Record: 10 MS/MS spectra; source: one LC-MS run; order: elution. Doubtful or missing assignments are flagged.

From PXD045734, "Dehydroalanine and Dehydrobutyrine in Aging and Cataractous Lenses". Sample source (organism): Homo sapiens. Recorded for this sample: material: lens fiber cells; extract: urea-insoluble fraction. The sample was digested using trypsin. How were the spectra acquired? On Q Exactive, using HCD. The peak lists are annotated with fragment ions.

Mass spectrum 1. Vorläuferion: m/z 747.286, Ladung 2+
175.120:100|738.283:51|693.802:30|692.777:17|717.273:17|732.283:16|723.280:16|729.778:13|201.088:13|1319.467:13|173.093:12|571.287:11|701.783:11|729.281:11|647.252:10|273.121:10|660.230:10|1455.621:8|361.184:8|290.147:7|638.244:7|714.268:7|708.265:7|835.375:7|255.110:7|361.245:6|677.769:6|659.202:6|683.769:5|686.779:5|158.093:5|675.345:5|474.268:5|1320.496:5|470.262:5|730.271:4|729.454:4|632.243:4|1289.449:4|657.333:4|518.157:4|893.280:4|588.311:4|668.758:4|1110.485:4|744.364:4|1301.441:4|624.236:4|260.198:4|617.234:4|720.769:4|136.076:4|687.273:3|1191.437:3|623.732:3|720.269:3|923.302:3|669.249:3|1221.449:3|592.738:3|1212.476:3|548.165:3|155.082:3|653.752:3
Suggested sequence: no peptide assigned

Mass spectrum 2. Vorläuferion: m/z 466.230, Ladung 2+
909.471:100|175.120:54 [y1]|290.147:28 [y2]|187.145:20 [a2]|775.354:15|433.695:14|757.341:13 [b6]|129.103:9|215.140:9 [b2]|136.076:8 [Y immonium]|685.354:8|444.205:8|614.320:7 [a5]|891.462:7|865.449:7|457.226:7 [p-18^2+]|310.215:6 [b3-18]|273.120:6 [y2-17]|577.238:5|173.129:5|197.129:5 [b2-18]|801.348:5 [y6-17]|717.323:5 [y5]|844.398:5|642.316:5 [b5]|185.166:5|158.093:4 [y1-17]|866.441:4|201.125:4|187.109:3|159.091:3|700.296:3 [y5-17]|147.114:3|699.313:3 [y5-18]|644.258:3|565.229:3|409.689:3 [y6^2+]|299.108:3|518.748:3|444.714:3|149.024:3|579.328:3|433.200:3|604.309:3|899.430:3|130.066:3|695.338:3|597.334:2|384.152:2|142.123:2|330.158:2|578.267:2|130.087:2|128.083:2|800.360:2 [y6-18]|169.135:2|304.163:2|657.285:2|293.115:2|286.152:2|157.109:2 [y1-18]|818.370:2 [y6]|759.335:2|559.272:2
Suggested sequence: ITLYEDR and a sodium ion in place of a proton (+21.982 Da), position not fixed by the fragments, probability 90%

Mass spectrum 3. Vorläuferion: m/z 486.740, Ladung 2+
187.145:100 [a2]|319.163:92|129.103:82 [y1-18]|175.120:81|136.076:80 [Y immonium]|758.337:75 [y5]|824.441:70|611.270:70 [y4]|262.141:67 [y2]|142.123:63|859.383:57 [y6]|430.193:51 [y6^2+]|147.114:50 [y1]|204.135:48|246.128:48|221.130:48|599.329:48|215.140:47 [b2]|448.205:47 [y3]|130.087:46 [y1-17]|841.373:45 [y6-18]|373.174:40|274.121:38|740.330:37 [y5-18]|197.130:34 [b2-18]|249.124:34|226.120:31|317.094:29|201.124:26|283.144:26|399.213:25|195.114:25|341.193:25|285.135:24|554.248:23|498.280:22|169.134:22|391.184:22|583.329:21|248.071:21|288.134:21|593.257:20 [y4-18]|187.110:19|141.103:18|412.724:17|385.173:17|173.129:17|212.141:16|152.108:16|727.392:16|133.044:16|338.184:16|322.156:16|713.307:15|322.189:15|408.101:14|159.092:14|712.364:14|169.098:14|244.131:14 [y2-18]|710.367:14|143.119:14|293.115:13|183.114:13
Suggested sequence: ITFYE[Carbamidomethyl]DK, probability 45% / ITFYED[Carbamidomethyl]K, probability 10%
Positional isomers that this scan does not fully resolve.

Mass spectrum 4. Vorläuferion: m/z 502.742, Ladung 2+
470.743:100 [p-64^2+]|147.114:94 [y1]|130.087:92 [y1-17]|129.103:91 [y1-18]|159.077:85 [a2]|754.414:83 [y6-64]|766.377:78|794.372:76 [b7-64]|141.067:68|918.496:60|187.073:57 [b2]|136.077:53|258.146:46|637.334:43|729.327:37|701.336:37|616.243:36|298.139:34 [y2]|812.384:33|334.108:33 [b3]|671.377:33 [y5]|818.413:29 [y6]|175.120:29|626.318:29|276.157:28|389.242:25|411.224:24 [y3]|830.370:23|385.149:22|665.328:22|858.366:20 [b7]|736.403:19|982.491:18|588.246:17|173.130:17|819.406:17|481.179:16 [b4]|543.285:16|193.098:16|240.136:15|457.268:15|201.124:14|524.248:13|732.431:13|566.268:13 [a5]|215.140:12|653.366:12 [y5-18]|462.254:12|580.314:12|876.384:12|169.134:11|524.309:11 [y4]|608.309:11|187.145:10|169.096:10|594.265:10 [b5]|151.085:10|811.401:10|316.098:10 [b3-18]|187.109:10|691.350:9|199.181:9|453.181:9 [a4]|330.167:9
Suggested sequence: GEM[Oxidation]FILEK + a sodium ion in place of a proton (+21.982 Da) (site open), probability 90%
Source protein: Beta-crystallin B1 (CRYBB1, P53674) | Taxon: Homo sapiens

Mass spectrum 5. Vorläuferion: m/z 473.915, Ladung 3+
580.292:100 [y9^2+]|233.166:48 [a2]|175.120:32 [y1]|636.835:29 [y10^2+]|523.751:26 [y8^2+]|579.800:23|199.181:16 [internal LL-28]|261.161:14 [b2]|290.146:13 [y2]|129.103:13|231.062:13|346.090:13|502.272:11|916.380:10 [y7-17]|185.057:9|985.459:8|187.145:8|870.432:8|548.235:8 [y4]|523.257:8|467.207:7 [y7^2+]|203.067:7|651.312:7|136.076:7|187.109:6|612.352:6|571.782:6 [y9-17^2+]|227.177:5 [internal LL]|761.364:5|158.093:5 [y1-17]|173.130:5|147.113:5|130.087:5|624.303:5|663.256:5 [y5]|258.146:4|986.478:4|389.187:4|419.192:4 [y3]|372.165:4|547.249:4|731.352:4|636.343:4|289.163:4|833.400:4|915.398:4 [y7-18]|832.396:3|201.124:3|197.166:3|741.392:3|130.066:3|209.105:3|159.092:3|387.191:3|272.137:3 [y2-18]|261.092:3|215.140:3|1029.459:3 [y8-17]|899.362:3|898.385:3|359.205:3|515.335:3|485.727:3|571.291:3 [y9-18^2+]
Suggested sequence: FLLINRN[Deamidated]EEN[Deamidated]R, probability 95%
Intensity explained: 58% | Cleavages seen: 9 of 10 | Source protein: Solute carrier family 2, facilitated glucose transporter member 1 (SLC2A1, P11166) | Taxon: Homo sapiens | Order not fixed by the main ion series: N5-R6

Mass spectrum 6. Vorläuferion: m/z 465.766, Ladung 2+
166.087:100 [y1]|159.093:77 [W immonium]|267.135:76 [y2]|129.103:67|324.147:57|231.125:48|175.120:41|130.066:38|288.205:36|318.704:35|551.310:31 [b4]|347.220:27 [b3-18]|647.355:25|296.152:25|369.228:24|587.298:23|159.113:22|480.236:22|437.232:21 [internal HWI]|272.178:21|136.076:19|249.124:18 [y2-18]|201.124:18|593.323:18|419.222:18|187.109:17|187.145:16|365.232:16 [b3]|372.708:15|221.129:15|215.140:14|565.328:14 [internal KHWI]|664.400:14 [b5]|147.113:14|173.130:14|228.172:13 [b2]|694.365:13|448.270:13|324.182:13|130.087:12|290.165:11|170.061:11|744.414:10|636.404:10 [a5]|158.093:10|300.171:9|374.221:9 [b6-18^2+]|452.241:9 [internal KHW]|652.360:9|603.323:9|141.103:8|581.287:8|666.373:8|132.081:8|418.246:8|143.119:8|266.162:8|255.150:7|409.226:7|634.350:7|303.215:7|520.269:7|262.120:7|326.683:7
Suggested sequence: VKHWITF, probability 95%
Intensity explained: 33% | Cleavages seen: 5 of 6 | Source protein: Lactase-like protein (LCTL, Q6UWM7) | Taxon: Homo sapiens | Cleavage: one end was not made by the enzyme | Order not fixed by the main ion series: V1-K2

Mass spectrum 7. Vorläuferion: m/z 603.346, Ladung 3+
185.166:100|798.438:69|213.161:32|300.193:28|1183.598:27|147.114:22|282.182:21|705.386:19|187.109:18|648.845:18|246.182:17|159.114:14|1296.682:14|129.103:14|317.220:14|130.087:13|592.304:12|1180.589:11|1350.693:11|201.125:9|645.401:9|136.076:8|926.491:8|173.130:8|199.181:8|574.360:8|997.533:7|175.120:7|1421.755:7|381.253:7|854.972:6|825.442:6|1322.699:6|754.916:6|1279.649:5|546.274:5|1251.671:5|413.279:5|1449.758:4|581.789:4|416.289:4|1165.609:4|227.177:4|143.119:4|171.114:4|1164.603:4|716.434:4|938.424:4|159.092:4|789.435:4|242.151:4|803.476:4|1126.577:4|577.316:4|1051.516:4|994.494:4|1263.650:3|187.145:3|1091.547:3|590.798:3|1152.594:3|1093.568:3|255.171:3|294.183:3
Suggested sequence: no reliable match

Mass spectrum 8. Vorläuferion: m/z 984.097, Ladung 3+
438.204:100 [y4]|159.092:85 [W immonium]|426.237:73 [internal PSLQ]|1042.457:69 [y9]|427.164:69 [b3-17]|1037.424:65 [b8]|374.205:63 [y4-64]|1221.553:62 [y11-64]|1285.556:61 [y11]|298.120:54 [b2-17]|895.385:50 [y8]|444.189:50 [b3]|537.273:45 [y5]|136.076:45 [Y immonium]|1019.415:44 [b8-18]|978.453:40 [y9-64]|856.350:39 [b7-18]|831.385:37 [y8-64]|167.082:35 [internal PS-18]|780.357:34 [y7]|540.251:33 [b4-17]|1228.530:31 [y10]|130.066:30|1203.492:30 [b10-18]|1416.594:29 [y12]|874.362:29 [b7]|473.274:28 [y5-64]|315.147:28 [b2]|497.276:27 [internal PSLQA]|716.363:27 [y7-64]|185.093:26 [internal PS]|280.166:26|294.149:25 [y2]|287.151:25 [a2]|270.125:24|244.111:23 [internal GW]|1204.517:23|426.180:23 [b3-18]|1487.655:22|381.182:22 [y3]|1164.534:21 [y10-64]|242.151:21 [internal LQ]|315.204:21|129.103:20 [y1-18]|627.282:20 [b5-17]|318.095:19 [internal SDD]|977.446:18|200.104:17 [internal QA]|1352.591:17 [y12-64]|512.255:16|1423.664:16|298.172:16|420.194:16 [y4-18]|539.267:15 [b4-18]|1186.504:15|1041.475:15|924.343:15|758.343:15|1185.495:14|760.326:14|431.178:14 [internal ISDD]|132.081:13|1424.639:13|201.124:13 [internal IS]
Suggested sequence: QWEISDDYPSLQAMGWFN[Deamidated]NEVGSM[Oxidation]K selected as M+1, probability 75% / QWEISDDYPSLQ[Deamidated]AMGWFN[Deamidated]NEVGSM[Oxidation]K, probability 15%
A deamidated peptide is hard to tell from a heavier isotope of the unmodified one.
Source protein: Beta-crystallin A3 (CRYBA1, P05813) | Taxon: Homo sapiens

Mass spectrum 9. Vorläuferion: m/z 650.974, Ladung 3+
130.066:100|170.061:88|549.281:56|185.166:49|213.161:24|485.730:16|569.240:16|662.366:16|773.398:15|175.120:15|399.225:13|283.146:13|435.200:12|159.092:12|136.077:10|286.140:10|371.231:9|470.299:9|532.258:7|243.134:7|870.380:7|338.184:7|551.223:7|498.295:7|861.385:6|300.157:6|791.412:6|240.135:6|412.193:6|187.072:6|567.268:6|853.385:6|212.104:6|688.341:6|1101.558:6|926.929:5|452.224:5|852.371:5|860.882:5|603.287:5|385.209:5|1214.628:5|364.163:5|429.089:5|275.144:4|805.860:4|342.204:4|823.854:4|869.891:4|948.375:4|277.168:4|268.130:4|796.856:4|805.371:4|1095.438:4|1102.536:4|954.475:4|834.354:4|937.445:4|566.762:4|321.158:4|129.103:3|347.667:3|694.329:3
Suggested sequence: unassigned

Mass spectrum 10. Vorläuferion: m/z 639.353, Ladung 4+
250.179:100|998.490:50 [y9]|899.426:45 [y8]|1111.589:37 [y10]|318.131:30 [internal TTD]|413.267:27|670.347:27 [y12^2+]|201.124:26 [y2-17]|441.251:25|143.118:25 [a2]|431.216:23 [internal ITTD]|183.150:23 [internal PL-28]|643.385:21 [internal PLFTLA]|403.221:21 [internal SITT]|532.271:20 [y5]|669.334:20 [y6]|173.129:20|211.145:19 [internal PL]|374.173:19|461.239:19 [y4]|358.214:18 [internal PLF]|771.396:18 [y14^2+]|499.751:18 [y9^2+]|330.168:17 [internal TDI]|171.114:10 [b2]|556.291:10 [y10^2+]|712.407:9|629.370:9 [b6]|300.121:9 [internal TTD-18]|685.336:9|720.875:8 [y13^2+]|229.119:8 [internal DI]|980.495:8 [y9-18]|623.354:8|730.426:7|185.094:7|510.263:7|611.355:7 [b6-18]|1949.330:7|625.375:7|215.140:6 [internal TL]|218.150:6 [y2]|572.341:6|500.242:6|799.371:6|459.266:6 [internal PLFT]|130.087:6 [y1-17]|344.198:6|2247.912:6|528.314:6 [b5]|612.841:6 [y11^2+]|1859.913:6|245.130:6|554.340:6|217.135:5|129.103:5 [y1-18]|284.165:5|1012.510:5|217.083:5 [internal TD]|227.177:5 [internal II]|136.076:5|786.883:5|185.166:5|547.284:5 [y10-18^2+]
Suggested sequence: VAPLFTLASITTDIIVTEHAN[Deamidated]QAK, probability 50% / VAPLFTLASITTDIIVTEHANQ[Deamidated]AK, probability 50%
Positional isomers that this scan does not fully resolve.
Source protein: Ceramide kinase (CERK, Q8TCT0) | Taxon: Homo sapiens